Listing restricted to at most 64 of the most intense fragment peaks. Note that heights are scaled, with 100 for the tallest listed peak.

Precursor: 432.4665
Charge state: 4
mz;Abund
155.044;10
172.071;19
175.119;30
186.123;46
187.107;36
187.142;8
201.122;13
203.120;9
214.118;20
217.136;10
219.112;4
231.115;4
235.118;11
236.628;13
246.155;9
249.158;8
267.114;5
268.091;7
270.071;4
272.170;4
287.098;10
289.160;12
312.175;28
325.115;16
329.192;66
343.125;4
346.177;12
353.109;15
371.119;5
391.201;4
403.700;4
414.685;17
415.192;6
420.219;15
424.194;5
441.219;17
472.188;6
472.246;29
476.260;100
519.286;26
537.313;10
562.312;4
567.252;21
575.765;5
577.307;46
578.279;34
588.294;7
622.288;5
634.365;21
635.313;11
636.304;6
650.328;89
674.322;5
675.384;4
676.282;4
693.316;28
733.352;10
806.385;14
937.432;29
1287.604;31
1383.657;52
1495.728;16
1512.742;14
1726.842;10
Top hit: DVKPHNVMIDHEHR
Probability correct: 99%
Could also be: none
Molecular formula: C73H115N25O22S | Theoretical neutral mass: 1725.8369 Da | Precursor mass error: -0.0 ppm | Matched intensity: 36% | Cleavages seen: 11 of 13 | Neutral mass: 1725.837 Da
Peaks accounted for: 577.307 b5, 187.107 a2, 578.279 y4, 1287.604 y10, 175.119 y1, 937.432 y7, 312.175 y2, 693.316 y5, 567.252 y9-NH3^2+, 441.219 y3, 1495.728 y12-NH3, 1512.742 y12, 806.385 y6, 346.177 b6^2+, 289.160 b5^2+, 635.313 b11-NH3^2+, 1726.842 parent, 575.765 y9^2+, 674.322 b6-NH3, 424.194 y3-NH3, 403.700 y6^2+, 676.282 y5-NH3

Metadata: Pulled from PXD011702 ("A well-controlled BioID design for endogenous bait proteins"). Species sampled: Homo sapiens. Sample details: strain: HCT116; material: cells; treatment: doxorubicin and biotin; dose: doxorubicin 1 µM; biotin 50 µM; time: 24 h; medium: McCoy's 5A with dialyzed FBS; extract: streptavidin enrichment of biotinylated proteins. Protease used: trypsin. The peptides were measured on Q Exactive. Note that fragments of known charge are reported as if singly charged.